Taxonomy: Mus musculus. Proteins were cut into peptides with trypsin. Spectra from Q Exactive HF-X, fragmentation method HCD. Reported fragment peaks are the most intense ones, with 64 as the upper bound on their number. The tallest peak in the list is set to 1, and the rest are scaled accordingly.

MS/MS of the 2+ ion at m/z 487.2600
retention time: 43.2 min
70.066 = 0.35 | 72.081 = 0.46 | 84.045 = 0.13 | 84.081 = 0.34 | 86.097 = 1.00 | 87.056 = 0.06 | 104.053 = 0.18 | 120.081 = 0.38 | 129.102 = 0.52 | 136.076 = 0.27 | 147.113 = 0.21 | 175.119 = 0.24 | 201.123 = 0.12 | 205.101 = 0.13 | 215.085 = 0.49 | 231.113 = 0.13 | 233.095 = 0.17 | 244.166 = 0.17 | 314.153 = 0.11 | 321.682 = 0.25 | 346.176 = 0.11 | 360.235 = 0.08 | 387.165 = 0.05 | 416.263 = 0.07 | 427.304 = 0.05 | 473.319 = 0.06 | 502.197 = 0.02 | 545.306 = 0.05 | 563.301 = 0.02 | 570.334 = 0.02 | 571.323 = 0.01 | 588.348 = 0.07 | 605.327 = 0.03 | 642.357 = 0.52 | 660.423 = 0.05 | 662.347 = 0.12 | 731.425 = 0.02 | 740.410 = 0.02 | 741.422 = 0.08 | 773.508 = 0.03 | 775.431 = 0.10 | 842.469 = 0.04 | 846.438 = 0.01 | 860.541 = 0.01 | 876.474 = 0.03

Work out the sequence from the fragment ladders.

The 2+ precursor ion, m/z 487.2600, has neutral mass 972.505 Da.

Reading from the C-terminal end, the y series starts at water plus a proton (19.018):
y1 175.119: +156.101 = R
y3 416.263: +241.144 = a gap that fits L/I + Q (order open)
y4 545.306: +129.043 = E
y5 642.357: +97.051 = P
y6 741.422: +99.065 = V
y7 842.469: +101.047 = T
Difference between MH+ and the last y ion: 131.04 = M

These steps get as far as MTVPE[gap 241.144]R, leaving the gaps open.

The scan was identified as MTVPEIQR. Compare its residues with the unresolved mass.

241.144: IQ, 241.143 by calculation
Peptide mass: 972.506 Da (calculated).

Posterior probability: 0.99
Fragment assignments: 86.097 is imm L/I, 642.357 is y5, 215.085 is b2-H2O, 72.081 is imm V, 70.066 is imm P, 321.682 is y5++, 175.119 is y1, 104.053 is imm M, 233.095 is b2, 205.101 is a2, 84.045 is imm E-H2O, 201.123 is TV internal, 314.153 is b3-H2O, 741.422 is y6, 416.263 is y3, 545.306 is y4, 842.469 is y7